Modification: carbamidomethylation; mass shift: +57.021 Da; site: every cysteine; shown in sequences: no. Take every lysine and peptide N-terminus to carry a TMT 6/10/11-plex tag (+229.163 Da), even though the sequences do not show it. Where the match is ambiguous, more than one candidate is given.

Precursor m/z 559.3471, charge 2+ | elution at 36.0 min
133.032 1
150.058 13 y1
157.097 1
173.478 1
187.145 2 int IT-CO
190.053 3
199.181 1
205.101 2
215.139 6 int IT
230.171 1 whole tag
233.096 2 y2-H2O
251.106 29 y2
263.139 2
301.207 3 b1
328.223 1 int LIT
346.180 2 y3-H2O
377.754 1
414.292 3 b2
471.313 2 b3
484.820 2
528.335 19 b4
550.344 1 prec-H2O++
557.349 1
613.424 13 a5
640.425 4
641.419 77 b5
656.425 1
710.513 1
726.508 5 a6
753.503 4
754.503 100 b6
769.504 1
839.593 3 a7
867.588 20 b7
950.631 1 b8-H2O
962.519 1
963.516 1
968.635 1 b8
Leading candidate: ALGGILITM
Estimated probability: 99%
PTMs: only the fixed ones | Molecular formula: C48[13C]4H93N10[15N]O13S | Calculated monoisotopic mass: 1116.6780 Da | Intensity explained: 91% | Bonds covered: 8 of 8 | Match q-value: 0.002 | Protein match: Uncharacterized protein (CHLRE_02g102050v5, A0A2K3E2D1) | Protein positions: 833-841 | Measured neutral mass: 1116.680 Da | Termini: one end was not made by the enzyme

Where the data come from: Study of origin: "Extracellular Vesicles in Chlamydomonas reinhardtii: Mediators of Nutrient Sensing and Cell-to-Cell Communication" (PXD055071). The sample was taken from Chlamydomonas reinhardtii. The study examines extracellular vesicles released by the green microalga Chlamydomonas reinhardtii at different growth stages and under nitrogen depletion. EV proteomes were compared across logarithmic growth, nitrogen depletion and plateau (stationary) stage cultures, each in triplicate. The sample: material: extracellular vesicles from culture medium. Proteins were proteolysed with trypsin. Acquired on Orbitrap Fusion with HCD.